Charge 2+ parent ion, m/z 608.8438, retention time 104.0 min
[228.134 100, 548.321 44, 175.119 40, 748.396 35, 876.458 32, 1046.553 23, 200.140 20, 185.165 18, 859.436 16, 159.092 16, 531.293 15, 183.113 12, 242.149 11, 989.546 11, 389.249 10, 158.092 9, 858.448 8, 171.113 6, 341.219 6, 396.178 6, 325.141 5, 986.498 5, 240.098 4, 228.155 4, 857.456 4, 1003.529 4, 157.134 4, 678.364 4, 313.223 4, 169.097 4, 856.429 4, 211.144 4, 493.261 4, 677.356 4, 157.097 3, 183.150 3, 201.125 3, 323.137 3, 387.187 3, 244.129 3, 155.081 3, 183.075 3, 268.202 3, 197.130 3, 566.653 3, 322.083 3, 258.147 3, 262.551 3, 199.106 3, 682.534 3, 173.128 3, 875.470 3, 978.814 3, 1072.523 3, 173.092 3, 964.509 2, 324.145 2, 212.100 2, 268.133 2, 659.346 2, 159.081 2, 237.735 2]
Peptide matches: {"(+57.02)-LGIQAEPLYR": 0.90}
Precursor error: +9.8 ppm
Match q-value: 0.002
Taxon: Mus musculus
Measured neutral mass: 1215.673 Da
Annotated peaks: 158.092 = y1-NH3; 171.113 = b1; 175.119 = y1; 183.150 = int(PL-CO); 200.140 = a2; 211.144 = int(PL); 228.134 = b2; 242.149 = int(IQ); 313.223 = a3; 341.219 = b3; 531.293 = y4-NH3; 548.321 = y4; 659.346 = y5-H2O; 677.356 = y5; 748.396 = y6; 858.448 = y7-H2O; 859.436 = y7-NH3; 876.458 = y7; 989.546 = y8; 1046.553 = y9

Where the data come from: Biological source: Mus musculus. Anti-HA immunoprecipitation of Dp71 complexes from adult mouse brain tissue; LC-MS/MS on a Q Exactive. Proteins were cut into peptides with trypsin. The measurements used Q Exactive as the mass spectrometer and HCD for fragmentation.